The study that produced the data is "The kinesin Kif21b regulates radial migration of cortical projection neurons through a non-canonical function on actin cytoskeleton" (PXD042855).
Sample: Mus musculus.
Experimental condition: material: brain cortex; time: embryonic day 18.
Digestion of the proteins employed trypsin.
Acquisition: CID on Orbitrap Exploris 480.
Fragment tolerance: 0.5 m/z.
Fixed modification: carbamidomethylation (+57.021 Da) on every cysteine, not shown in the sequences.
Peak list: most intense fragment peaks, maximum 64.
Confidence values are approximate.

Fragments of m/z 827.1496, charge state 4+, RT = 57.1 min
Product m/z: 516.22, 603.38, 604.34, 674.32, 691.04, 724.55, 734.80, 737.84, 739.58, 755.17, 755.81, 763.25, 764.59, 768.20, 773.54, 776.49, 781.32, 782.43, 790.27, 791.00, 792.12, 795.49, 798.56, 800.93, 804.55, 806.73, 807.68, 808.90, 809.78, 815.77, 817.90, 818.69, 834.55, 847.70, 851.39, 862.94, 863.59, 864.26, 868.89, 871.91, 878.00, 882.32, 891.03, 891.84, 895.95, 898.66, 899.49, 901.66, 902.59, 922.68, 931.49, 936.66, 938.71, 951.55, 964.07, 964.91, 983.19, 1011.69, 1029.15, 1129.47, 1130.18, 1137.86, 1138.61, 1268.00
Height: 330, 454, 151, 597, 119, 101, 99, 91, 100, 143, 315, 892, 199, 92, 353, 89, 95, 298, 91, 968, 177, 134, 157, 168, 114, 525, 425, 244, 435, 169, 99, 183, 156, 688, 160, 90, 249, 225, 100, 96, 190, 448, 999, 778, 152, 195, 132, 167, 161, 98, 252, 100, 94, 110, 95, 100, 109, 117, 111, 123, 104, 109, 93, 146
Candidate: AITSAQGEHQINQMALSPSGSM(ox)LYVASGNAVR at M+1
Confidence: 0.45
Close rivals: AITSAQ(deam)GEHQINQMALSPSGSM(ox)LYVASGNAVR (confidence 0.10); AITSAQGEHQIN(deam)QMALSPSGSM(ox)LYVASGNAVR (confidence 0.10); AITSAQGEHQ(deam)INQMALSPSGSM(ox)LYVASGNAVR (confidence 0.10)
Measured neutral mass: 3304.569 Da (M+1 peak)
Annotation (best match):
* 891.03 = b(17)++
* 791.00 = b(15)++
* 847.70 = b(16)++
* 674.32 = y(7)
* 806.73 = y(16)++
* 603.38 = y(6)
* 773.54 = y(8)
* 516.22 = y(5)
* 755.81 = b(14)++
* 898.66 = y(18)++
* 604.34 = y(6) M+1
* 1011.69 = b(20)++
* 983.19 = b(19)++
* 936.66 = y(9)
* 964.07 = y(19)++
* 862.94 = y(17)++